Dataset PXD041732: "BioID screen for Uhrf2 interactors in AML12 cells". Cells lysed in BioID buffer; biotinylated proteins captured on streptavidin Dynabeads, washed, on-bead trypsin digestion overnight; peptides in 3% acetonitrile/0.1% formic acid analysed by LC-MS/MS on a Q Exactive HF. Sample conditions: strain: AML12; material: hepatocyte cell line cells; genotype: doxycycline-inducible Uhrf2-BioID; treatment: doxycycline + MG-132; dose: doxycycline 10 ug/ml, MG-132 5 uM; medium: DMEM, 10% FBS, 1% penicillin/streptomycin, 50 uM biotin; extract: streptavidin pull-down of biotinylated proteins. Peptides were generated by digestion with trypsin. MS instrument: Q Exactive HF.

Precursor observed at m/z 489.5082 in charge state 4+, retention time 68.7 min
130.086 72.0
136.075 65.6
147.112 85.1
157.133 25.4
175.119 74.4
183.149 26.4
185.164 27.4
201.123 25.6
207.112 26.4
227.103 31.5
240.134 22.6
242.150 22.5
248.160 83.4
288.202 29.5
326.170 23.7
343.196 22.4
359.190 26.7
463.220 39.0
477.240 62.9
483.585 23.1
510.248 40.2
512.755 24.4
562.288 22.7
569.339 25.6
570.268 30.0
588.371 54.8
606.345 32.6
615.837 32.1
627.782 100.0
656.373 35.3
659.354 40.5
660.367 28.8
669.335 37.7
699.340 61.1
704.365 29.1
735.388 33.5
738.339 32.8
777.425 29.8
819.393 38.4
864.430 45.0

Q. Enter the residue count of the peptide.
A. Length: 17 residues.

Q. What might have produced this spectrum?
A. SRPKDDPEVDDLVLQTK (confidence 0.99)

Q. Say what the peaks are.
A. {"147.112": "y1", "248.160": "y2", "588.371": "y5", "699.340": "b6", "463.220": "b8^2", "512.755": "b9^2", "570.268": "b10^2", "627.782": "b11^2", "130.086": "y1-17", "359.190": "y3-17", "326.170": "internal PEV"}
Probable second peptide in the scan: KVDMKEESSALTK (3+), giving b3 343.196, y6 606.345, y7 735.388, y8 864.430